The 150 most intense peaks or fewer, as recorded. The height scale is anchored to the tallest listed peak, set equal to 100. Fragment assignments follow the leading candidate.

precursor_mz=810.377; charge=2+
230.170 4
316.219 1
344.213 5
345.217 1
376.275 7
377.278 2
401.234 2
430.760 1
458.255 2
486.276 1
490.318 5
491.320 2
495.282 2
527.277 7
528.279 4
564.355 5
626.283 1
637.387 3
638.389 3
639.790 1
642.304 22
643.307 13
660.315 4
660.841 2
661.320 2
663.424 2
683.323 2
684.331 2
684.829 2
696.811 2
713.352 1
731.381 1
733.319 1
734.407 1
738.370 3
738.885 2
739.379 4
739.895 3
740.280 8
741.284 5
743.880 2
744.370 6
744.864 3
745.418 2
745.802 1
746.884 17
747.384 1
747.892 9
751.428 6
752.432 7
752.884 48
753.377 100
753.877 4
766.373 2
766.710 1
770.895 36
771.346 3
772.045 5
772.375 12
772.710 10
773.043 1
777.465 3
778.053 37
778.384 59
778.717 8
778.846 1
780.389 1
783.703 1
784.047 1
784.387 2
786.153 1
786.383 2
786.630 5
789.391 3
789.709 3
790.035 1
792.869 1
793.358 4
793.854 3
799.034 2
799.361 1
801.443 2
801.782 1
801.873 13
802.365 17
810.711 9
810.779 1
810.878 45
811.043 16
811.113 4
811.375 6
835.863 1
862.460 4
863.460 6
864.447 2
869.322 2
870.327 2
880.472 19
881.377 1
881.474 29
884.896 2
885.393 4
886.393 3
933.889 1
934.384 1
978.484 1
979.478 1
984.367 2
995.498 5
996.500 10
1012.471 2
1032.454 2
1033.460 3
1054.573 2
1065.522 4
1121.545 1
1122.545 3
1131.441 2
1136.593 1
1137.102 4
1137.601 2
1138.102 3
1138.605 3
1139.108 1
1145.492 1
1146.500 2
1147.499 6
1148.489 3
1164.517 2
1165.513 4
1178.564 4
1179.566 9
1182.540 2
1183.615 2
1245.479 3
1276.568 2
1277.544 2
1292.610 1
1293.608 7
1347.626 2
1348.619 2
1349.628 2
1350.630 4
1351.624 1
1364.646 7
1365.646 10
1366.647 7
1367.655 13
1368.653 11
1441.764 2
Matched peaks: whole tag 230.170, a1 316.219, b1 344.213, b1 iso1 345.217, y1 376.275, y1 iso1 377.278, b2 401.234, b3 458.255, y2 490.318, y2 iso1 491.320, b4-H3PO4 527.277, b4-H3PO4 iso1 528.279, y3 637.387, b5-H3PO4 642.304, b5-H3PO4 iso1 643.307, y4-NH3 734.407, b5 740.280, b5 iso1 741.284, y4 751.428, b6-H3PO4 771.346, y5-H2O 862.460, b6 869.322, y5 880.472, b7-H3PO4 885.393, b7-H3PO4 iso1 886.393, y6 995.498, b8-H3PO4 1032.454, y8-H3PO4 1121.545, b9-H3PO4 1146.500, y9-H3PO4 1178.564
ID: (+229.16)-NGGS(+79.97)DENFNK(+229.16) (99%)
Modified residues: a TMT 6/10/11-plex tag on the N-terminus, phosphorylation on S4 and a TMT 6/10/11-plex tag on K10
Chemical formula: C59[13C]8H105N16[15N]2O26P
Intensity explained: 16%
Protein: Serine/threonine protein kinase, putative (PF3D7_1356800, Q8IDD4)
Residues: 2283-2292
Organism: Plasmodium falciparum

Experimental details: The sample material stems from Plasmodium falciparum 3D7. Digestion of the proteins employed trypsin. Note that the data were acquired on Orbitrap Eclipse with CID fragmentation.